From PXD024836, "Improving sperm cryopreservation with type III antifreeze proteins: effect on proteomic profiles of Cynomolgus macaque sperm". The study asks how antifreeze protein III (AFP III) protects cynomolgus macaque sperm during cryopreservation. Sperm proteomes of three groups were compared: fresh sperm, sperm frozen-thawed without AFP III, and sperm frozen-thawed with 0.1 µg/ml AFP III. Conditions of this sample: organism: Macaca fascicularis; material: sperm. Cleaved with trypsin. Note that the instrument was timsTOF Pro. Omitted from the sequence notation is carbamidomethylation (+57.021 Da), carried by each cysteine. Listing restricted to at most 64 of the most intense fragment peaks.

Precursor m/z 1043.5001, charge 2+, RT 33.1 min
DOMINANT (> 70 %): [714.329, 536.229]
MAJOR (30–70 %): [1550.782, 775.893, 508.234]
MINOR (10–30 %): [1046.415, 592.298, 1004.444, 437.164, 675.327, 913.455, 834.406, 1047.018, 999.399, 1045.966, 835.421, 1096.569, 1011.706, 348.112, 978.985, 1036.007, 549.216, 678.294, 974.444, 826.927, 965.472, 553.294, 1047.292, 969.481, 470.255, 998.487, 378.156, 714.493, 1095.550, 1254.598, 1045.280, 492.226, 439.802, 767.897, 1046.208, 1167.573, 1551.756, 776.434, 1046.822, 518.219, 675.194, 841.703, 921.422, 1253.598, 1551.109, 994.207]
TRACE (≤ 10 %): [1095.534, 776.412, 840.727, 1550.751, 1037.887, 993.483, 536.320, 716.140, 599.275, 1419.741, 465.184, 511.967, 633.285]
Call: ASDYVPSLSAPQRPPGTTQN
Posterior probability: 90%
Modified residues: none; Monoisotopic mass: 2085.0127 Da; Mass error: -13.0 ppm; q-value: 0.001
Marked peaks:
714.329 → y7
998.487 → y9
1095.550 → y10
1253.598 → y12
1550.782 → y15
775.893 → y15^2
437.164 → b4
536.229 → b5
633.285 → b6
913.455 → b18^2
599.275 → y6-H2O
675.327 → y13-NH3^2
518.219 → b5-H2O
508.234 → a5
553.294 → internal PSLSAP
1254.598 → y12 M+1